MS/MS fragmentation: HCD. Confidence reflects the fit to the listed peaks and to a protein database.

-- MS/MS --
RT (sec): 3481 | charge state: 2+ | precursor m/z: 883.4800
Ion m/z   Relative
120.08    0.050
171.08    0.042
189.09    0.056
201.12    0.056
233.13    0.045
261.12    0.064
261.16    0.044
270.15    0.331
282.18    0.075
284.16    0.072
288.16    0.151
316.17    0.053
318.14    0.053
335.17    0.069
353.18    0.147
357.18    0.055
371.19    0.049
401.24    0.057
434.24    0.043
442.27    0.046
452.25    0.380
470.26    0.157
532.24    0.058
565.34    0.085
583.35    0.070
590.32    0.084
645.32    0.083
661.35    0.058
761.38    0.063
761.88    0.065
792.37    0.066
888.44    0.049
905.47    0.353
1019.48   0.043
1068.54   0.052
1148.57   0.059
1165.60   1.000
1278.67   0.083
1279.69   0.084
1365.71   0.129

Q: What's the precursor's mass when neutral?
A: 1764.945 Da, obtained as 2 × (m/z − 1.00728).

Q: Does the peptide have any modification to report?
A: None.

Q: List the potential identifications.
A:
#1 TSVLSLPYPFASEINK | 99%

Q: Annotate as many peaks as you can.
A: 120.08 [immonium F], 171.08 [b2-H2O], 189.09 [b2], 201.12 [internal LS], 233.13 [internal PY-CO], 261.12 [internal PY], 261.16 [y2], 270.15 [b3-H2O], 288.16 [b3], 316.17 [internal PFA], 357.18 [internal EIN], 401.24 [b4], 470.26 [b5-H2O], 532.24 [internal PFASE], 583.35 [b6-H2O], 590.32 [y5], 645.32 [internal PFASEI], 661.35 [y6], 888.44 [y8-NH3], 905.47 [y8], 1068.54 [y9], 1148.57 [y10-NH3], 1165.60 [y10], 1278.67 [y11], 1365.71 [y12]

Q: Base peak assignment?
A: The peak at m/z 1165.60 is y10: the last 10 residues (PYPFASEINK), charge 1+.

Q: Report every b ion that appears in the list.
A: b2, b3 and b4.

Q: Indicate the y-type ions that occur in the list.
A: y2, y5, y6, y8, y9, y10, y11 and y12.

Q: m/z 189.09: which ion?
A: Peak m/z 189.09 -> b2: the first 2 residues (TS), charge 1+.